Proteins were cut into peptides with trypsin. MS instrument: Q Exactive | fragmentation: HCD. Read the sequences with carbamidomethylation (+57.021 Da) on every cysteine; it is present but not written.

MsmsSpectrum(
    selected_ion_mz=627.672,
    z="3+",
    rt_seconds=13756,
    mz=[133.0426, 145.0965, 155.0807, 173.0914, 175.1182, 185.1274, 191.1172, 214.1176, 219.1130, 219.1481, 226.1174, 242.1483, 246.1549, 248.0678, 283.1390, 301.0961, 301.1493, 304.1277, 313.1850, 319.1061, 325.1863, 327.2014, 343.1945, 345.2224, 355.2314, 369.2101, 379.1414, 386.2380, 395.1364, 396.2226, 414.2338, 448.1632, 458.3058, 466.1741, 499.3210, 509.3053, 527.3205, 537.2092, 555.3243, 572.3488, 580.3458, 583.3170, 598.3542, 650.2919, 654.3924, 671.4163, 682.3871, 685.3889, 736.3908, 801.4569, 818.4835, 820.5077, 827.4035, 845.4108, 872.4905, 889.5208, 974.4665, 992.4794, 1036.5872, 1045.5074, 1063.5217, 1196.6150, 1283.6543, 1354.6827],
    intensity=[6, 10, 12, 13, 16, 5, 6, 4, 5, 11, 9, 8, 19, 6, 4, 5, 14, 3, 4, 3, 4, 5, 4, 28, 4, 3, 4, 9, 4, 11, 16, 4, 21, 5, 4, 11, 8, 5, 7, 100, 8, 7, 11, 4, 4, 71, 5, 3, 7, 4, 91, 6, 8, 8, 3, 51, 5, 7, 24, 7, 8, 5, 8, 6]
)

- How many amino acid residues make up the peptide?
  Residue count: 18.

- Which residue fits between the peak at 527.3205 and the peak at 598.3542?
  The residue mass of alanine (A) is 71.0371, which matches the gap of 71.0337.

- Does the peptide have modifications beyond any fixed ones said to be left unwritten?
  No modifications to list.

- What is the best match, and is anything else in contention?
  ATAGILASCFAFVNLVAR
Assignment confidence: secure

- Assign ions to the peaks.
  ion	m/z
y5	572.3488
y7	818.4835
y6	671.4163
y8	889.5208
y3	345.2224
y9	1036.5872
y4	458.3058
y2	246.1549
y1	175.1182
b5	414.2338
b4	301.1493
b2	173.0914
b2-H2O	155.0807
b7	598.3542
b5-H2O	396.2226
b6-H2O	509.3053
a2	145.0965
a5	386.2380
b3-H2O	226.1174
int AGI	242.1483
b9	845.4108
b11	1063.5217
b7-H2O	580.3458
b6	527.3205
y11	1283.6543
b9-H2O	827.4035
b10	992.4794
y5-NH3	555.3243
b11-H2O	1045.5074
int FA-CO	191.1172
immonium C(cam)	133.0426
int SC	248.0678
y12	1354.6827
int FA	219.1130
int LA	185.1274
int ASCF	466.1741
int VNL	327.2014
y10	1196.6150
b10-H2O	974.4665
int ASC-H2O	301.0961
int TAGI	343.1945
int CFA	379.1414
int AGIL	355.2314
y6-NH3	654.3924
int VN	214.1176
a6	499.3210
y7-NH3	801.4569
int SCF	395.1364
b4-H2O	283.1390
b8	685.3889
y8-NH3	872.4905
int ASC	319.1061

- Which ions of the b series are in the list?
  b2, b4, b5, b6, b7, b8, b9, b10 and b11.